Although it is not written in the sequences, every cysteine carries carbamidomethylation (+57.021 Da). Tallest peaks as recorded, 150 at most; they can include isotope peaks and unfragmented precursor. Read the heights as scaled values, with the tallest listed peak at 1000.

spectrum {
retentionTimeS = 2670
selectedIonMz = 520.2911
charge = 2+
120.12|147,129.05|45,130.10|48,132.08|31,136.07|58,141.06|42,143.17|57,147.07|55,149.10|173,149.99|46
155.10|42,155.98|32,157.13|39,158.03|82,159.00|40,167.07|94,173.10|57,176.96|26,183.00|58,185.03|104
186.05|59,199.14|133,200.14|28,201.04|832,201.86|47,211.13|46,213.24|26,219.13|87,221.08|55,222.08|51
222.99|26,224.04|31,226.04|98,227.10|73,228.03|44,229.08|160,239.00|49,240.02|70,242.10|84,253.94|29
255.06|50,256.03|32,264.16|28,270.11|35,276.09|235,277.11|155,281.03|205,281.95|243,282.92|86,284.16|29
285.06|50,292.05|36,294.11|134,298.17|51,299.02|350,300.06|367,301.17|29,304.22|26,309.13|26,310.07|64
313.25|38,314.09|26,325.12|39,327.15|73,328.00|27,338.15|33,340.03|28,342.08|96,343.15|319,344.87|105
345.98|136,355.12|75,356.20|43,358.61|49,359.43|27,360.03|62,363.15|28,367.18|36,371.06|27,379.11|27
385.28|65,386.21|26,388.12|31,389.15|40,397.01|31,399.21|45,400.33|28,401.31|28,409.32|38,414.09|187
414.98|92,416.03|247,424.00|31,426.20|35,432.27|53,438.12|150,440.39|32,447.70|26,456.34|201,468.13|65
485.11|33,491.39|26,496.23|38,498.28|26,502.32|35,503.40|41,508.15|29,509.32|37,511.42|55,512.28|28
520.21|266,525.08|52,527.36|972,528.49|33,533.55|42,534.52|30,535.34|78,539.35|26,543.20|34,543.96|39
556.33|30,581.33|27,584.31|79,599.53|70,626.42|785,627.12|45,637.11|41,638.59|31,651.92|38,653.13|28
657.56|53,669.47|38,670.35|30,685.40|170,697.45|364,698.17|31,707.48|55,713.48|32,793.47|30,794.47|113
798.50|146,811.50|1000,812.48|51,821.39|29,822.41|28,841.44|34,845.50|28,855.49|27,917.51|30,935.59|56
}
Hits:
1. DINAVAASLR[+10.0083], firm, 99%
Molecular formula: C37[13C]6H76N10[15N]4O15; Error: -2.0 ppm; Matched intensity: 41%; Bonds covered: 8 of 9; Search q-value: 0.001; Source protein: eIF5-mimic protein 2 (BZW1, Q7L1Q6); Location: 198-207; Precursor neutral mass: 1038.568 Da; Residues the ladder does not order: D1-I2
Annotation: 811.50 -> y8, 527.36 -> y5, 201.04 -> a2, 626.42 -> y6, 697.45 -> y7, 343.15 -> b3, 456.34 -> y4, 414.09 -> b4, 229.08 -> b2, 794.47 -> y8-17, 185.03 -> y1, 167.07 -> y1-18, 584.31 -> b6, 385.28 -> y3, 812.48 -> y8 isotope, 298.17 -> y2, 211.13 -> b2-18, 496.23 -> b5-17, 509.32 -> y5-18, 528.49 -> y5 isotope, 793.47 -> y8-18, 855.49 -> b9

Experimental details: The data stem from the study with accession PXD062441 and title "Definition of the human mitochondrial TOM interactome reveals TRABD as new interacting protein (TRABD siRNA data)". Sample species: Homo sapiens. SILAC-labelled HEK293 Flp-In T-REx cells, siRNA knockdown for 72 h, equal lysate amounts mixed, urea lysis, reduction/alkylation, tryptic in-solution digestion; Vanquish Neo UHPLC coupled to Orbitrap Ascend Tribrid. Sample details: strain: HEK293 Flp-In T-REx; material: whole cell lysate; medium: SILAC DMEM high glucose with 10% dialyzed FBS; time: 72 h after siRNA transfection; silac mix: TRABD siRNA versus non-targeting siRNA. Cleavage enzyme: trypsin. MS/MS on Orbitrap Ascend, fragmentation by HCD. Expect fragment mass errors of up to 0.5 m/z.